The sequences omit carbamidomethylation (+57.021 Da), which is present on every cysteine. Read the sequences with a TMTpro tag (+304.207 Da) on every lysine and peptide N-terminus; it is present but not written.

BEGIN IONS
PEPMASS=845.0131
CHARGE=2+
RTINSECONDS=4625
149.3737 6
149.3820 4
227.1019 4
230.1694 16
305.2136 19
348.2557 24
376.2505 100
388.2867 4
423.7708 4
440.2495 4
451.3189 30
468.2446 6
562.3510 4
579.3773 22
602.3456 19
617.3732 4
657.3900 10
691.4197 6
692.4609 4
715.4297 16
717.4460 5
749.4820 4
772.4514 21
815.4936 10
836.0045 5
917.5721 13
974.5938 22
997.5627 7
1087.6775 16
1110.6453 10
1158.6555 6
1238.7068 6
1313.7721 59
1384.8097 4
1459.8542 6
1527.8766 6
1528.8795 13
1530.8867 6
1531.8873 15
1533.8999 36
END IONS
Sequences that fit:
1. APELGAPGIQK - 99%
Modified residues: only the fixed ones
Precursor mass error: -0.1 ppm
Explained intensity: 74%
Bond coverage: 9 of 10
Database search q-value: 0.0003
Species: Homo sapiens
Neutral mass: 1688.012 Da
Order not shown by the fragments: P2-E3
Labelled peaks: 227.1019 is internal-PE | 305.2136 is tag ion | 348.2557 is a1 | 376.2505 is b1 | 423.7708 is y5^2 | 451.3189 is y1 | 468.2446 is internal-PELGA | 562.3510 is y2-NH3 | 579.3773 is y2 | 602.3456 is b3 | 657.3900 is y10^2 | 692.4609 is y3 | 715.4297 is b4 | 749.4820 is y4 | 772.4514 is b5 | 836.0045 is p-H2O^2 | 917.5721 is y6 | 974.5938 is y7 | 997.5627 is b8 | 1087.6775 is y8 | 1110.6453 is b9 | 1238.7068 is b10 | 1313.7721 is y10

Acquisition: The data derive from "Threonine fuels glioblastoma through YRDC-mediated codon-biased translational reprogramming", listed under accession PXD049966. Organism of origin: Homo sapiens. The study asks how threonine and the tRNA t6A-modifying enzyme YRDC support elevated translation in glioblastoma stem cells. Proteomes of patient-derived glioblastoma stem cells grown in control or threonine-altered medium were compared using multiplexed TMTpro labelling. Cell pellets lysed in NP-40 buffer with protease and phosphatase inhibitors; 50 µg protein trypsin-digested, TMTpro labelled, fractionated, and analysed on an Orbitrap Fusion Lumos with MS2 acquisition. Recorded for this sample: strain: GSC456; material: glioblastoma stem cells; health: glioblastoma; fraction: 04. Proteins were proteolysed with trypsin. The mass spectrometer used was Orbitrap Fusion Lumos, with HCD as the fragmentation method.